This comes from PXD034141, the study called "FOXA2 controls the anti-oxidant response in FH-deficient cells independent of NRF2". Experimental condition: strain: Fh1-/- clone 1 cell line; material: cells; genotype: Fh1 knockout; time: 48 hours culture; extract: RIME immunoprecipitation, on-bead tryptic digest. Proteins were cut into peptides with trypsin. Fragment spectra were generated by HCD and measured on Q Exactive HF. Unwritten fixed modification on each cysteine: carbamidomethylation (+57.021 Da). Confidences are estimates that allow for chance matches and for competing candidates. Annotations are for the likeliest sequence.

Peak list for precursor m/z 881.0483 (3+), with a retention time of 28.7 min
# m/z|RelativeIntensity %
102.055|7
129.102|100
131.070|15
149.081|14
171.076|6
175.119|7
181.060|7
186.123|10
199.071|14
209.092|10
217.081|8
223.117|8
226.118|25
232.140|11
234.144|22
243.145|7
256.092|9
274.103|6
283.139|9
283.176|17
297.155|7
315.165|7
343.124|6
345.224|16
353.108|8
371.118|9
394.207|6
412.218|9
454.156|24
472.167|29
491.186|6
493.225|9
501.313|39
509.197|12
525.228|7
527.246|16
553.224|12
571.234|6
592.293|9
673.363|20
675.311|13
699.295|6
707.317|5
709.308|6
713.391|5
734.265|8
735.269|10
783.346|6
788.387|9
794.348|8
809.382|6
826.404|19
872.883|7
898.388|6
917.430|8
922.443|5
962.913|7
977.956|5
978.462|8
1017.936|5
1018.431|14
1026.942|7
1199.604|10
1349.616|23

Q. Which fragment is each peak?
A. a1 (102.055), y1-H2O (129.102), b2-H2O (199.071), b2 (217.081), y2 (234.144), b3-H2O (256.092), b3 (274.103), b4-H2O (371.118), b5-H2O (472.167), y5 (493.225), b6-H2O (571.234), y6 (592.293), y13++ (675.311), b7-H2O (699.295), y7 (707.317), y15++ (783.346), y8 (794.348), y17++ (898.388), y9 (922.443), y18++ (962.913), y19-H2O++ (1017.936), y19-NH3++ (1018.431), y19++ (1026.942), y13 (1349.616)

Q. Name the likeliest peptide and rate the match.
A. ESGDTVQEETSEPNSEKSDVSGDSK (confidence 99%)

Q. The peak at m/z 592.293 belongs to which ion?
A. That's y6 at m/z 592.293, in other words the last 6 residues (VSGDSK), charge 1+.

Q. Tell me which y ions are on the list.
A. y2, y5, y6, y7, y8, y9, y13, y15, y17, y18 and y19.

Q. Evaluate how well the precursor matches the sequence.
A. The calculated m/z equals 881.0459; accordingly, the error equals +2.7 ppm.

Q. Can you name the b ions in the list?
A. b2 and b3.